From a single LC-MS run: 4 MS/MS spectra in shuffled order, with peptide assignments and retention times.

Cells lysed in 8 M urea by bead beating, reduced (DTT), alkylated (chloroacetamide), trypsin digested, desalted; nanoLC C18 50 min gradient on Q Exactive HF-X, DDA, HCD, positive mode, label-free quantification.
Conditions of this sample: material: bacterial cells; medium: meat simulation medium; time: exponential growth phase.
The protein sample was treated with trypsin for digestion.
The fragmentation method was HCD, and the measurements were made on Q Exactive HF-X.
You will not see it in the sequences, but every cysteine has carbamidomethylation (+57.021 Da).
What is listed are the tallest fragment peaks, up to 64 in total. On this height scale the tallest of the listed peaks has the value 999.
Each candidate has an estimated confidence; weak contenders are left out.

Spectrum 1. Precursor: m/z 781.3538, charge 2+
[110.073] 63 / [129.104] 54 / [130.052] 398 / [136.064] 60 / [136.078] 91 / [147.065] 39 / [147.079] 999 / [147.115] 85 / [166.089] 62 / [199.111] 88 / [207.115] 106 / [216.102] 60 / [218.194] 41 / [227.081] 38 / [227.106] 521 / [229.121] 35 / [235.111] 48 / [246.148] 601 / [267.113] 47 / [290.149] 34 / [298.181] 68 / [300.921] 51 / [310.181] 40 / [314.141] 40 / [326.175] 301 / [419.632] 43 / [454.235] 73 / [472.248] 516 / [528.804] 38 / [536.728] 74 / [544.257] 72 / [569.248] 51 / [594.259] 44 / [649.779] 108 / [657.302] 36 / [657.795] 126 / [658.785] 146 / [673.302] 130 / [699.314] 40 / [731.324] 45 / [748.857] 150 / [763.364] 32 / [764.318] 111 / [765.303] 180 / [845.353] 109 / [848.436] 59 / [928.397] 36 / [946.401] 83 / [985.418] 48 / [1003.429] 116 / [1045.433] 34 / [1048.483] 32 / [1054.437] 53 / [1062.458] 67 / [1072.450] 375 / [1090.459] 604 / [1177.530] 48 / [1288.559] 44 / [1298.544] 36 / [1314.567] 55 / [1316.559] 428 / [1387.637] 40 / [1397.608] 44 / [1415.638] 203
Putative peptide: AYATHEGDTGSPEVQ 99%
What each peak is:
147.079	y1
246.148	y2
472.248	y4
235.111	b2
544.257	b5
673.302	b6
845.353	b8
946.401	b9
1003.429	b10
1090.459	b11
594.259	b12^2
1316.559	b13
658.785	b13^2
1415.638	b14
130.052	y1-17
229.121	y2-17
454.235	y4-18
569.248	y11-18^2
928.397	b9-18
985.418	b10-18
1072.450	b11-18
536.728	b11-18^2
1298.544	b13-18
649.779	b13-18^2
1397.608	b14-18
699.314	b14-18^2
207.115	a2
1062.458	a11
1288.559	a13
1387.637	a14
199.111	internal PE-28
227.106	internal PE
267.113	internal HE
314.141	internal SPE
326.175	internal PEV
110.073	immonium H
136.078	immonium Y
Recorded at 28.9 min

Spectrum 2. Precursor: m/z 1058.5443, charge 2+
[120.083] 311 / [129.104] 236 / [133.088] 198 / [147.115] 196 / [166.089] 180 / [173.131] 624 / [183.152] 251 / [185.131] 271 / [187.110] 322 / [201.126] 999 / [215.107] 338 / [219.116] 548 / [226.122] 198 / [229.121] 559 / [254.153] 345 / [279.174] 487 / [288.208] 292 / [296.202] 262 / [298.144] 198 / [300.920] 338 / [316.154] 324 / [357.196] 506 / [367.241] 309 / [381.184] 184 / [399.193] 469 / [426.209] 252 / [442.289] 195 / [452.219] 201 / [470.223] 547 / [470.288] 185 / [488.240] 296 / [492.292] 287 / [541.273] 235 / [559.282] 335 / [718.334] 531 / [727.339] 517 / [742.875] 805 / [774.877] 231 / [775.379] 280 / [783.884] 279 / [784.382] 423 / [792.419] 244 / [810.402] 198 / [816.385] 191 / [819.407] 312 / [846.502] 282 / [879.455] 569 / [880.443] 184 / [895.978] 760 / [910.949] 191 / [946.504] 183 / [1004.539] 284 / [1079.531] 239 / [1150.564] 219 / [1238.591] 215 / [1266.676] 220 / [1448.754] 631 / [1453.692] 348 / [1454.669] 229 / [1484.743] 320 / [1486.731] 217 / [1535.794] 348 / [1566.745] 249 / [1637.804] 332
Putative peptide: DVTTAAQEGVHQSELALSIF 99%
What each peak is:
166.089	y1
279.174	y2
215.107	b2
316.154	b3
488.240	b5
559.282	b6
816.385	b8
1453.692	b14
727.339	b14^2
1566.745	b15
783.884	b15^2
1637.804	b16
819.407	b16^2
298.144	b3-18
399.193	b4-18
470.223	b5-18
541.273	b6-18
718.334	b14-18^2
774.877	b15-18^2
775.379	b15-17^2
810.402	b16-18^2
910.949	b18-17^2
187.110	a2
120.083	immonium F
784.382	b15^2 iso1
Recorded at 63.6 min

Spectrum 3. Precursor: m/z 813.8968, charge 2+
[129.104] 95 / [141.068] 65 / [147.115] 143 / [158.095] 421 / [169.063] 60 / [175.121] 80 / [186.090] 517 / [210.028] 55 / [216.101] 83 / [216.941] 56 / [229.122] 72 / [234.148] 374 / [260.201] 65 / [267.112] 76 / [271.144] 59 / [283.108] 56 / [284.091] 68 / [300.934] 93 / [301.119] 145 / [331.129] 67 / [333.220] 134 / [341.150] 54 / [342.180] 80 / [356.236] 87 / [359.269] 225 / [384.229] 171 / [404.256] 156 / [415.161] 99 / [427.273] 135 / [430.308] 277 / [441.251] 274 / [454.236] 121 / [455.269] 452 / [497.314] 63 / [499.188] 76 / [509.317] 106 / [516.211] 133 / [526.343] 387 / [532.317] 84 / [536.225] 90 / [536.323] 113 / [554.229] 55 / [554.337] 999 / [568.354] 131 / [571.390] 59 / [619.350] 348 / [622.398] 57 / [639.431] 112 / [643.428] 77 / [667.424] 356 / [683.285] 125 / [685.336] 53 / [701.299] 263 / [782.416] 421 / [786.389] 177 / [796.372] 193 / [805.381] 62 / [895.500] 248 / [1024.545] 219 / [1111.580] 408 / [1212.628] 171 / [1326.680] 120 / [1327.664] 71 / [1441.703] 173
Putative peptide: NADNTSELYSQAVSK 99%
What each peak is:
147.115	y1
234.148	y2
333.220	y3
404.256	y4
532.317	y5
619.350	y6
782.416	y7
895.500	y8
1024.545	y9
1111.580	y10
1212.628	y11
1326.680	y12
1441.703	y13
186.090	b2
301.119	b3
415.161	b4
516.211	b5
129.104	y1-18
169.063	b2-17
283.108	b3-18
284.091	b3-17
499.188	b5-17
158.095	a2
805.381	prec-17^2
216.101	internal NT
331.129	internal DNT
Recorded at 38.1 min

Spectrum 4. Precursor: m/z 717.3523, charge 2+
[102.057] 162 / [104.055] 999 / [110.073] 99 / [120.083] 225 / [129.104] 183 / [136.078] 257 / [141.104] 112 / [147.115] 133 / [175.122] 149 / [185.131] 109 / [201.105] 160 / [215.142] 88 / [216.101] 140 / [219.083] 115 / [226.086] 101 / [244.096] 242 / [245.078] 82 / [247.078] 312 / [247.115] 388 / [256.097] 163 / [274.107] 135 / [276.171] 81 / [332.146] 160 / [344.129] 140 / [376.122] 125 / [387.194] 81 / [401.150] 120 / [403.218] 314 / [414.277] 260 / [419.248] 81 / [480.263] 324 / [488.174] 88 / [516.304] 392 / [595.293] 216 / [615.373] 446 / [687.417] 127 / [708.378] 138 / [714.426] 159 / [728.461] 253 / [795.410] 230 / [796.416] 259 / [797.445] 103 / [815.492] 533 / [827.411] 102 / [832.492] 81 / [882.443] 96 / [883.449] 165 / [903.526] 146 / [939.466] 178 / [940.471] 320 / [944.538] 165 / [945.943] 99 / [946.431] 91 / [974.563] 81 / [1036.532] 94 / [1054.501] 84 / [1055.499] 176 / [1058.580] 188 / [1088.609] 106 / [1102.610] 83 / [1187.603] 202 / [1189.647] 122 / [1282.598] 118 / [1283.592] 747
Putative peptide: MDENESLVLRPM 99%
What each peak is:
247.115	y2
403.218	y3
516.304	y4
615.373	y5
728.461	y6
815.492	y7
944.538	y8
1058.580	y9
247.078	b2
376.122	b3
219.083	a2
102.057	immonium E
104.055	immonium M
Recorded at 50.7 min